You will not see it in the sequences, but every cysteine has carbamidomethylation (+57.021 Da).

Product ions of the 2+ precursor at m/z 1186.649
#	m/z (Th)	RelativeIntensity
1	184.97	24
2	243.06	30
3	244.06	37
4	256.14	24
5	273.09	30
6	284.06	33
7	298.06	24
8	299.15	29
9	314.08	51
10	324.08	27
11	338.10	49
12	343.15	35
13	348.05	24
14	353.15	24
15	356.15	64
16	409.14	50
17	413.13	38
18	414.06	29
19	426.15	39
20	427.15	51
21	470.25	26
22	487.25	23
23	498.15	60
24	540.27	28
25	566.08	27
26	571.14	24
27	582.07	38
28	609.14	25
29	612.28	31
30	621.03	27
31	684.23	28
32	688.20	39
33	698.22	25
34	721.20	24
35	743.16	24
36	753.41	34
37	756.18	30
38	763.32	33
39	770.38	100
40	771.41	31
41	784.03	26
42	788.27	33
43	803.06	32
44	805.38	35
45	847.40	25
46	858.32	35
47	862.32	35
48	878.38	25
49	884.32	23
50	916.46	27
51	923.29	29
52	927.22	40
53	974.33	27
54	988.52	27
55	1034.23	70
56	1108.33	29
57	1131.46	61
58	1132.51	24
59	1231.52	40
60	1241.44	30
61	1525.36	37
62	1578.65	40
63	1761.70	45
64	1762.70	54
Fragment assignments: 487.25 = y4, 770.38 = y7 +PSV, 884.32 = y8 +N, 1131.46 = y10 +CS, 1761.70 = y16, 243.06 = b2 +EL, 356.15 = b3 +L, 427.15 = b4 +A, 540.27 = b5 +I, 470.25 = y4-NH3, 338.10 = b3-H2O, 409.14 = b4-H2O, 771.41 = y7 isotope, 1132.51 = y10 isotope, 1762.70 = y16 isotope
Suggested sequence: ELLAIAPSVTFVCSNPSVLNLK, 90%
Modifications: only the fixed ones
Calculated monoisotopic mass: 2371.2821 Da
Bond coverage: 9 of 21
Precursor neutral mass: 2371.283 Da
Order not shown by the fragments: E1-L2, P7-V12, C13-S14, P16-V18, L19-K22

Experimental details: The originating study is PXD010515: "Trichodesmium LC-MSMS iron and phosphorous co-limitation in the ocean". Biological source: Trichodesmium erythraeum IMS101. The proteins were cleaved with trypsin. Acquisition was done on Orbitrap Fusion. Low-resolution MS/MS; allow 0.5 m/z on fragment masses.